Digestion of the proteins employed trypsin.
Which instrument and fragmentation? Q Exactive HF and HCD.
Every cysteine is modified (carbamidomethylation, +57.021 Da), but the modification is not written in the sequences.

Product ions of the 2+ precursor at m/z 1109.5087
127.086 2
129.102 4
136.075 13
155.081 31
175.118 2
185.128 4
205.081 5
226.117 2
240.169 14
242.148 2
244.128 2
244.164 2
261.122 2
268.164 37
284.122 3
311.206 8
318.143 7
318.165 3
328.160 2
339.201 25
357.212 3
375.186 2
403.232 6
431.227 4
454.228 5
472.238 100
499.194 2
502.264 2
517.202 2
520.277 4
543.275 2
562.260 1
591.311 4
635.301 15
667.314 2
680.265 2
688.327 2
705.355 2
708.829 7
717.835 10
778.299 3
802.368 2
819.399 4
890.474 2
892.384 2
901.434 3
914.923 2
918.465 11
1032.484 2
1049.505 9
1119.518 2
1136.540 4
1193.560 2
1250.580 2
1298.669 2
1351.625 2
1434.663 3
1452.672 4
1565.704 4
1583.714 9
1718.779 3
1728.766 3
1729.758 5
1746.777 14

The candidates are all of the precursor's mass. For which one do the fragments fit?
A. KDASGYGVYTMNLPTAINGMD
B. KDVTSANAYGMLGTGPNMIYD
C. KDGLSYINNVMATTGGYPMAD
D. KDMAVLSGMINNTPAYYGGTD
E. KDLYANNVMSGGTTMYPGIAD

Answer: E

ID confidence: 0.99
Assigned peaks: 205.081 (y2), 318.165 (y3), 375.186 (y4), 472.238 (y5), 635.301 (y6), 244.128 (b2), 357.212 (b3), 520.277 (b4), 591.311 (b5), 705.355 (b6), 819.399 (b7), 918.465 (b8), 1049.505 (b9), 1136.540 (b10), 1193.560 (b11), 1250.580 (b12), 1351.625 (b13), 1452.672 (b14), 1583.714 (b15), 1746.777 (b16), 454.228 (y5-H2O), 226.117 (b2-H2O), 339.201 (b3-H2O), 502.264 (b4-H2O), 688.327 (b6-NH3), 802.368 (b7-NH3), 901.434 (b8-NH3), 1032.484 (b9-NH3), 1119.518 (b10-NH3), 667.314 (b13-H2O++), 1434.663 (b14-H2O), 717.835 (b14-H2O++), 1565.704 (b15-H2O), 1728.766 (b16-H2O), 1729.758 (b16-NH3), 890.474 (a8), 1718.779 (a16), 127.086 (internal PG-CO), 155.081 (internal PG), 185.128 (internal IA), 242.148 (internal GIA), 261.122 (internal YP), 268.164 (internal PGI), 318.143 (internal YPG), 328.160 (internal NNV), 431.227 (internal YPGI), 136.075 (immonium Y)